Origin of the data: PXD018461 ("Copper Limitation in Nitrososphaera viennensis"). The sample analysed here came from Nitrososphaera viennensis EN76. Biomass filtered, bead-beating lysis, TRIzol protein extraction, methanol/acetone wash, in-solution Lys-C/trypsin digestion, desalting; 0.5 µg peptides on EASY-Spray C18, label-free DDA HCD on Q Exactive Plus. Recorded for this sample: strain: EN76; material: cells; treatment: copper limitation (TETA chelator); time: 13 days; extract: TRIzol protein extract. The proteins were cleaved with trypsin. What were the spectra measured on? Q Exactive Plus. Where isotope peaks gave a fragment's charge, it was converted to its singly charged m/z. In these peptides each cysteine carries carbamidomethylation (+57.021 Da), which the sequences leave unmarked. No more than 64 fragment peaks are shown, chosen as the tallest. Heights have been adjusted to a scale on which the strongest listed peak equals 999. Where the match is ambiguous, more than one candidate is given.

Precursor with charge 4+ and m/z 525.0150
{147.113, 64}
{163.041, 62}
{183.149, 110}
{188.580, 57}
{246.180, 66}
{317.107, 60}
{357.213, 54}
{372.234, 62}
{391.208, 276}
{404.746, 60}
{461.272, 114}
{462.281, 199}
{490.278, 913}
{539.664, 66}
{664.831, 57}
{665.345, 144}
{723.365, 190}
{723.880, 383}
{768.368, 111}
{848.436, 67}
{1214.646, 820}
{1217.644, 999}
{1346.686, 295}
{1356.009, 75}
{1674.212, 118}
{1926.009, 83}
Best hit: RFSVYDDPVRASQDSQVK [probable, 90%]
Calculated mass: 2096.0287 Da; Error: +1.1 ppm; Matched intensity: 50%; Bonds covered: 7 of 17; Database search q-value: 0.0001; From protein: UDP-N-acetyl-D-mannosamine dehydrogenase (NVIE_027330, A0A060HPE7); Position in protein: 84-101; Protein's organism: Nitrososphaera viennensis; Precursor neutral mass: 2096.031 Da; Residues whose order the peaks leave open: R1-S3, Y5-D6, P8-D14, S15-Q16
Interpreted peaks: [(147.113, "y1"), (246.180, "y2"), (461.272, "y4"), (1214.646, "y11"), (665.345, "y12^2"), (391.208, "b3"), (490.278, "b4"), (768.368, "b6"), (357.213, "y3-NH3"), (462.281, "a4")]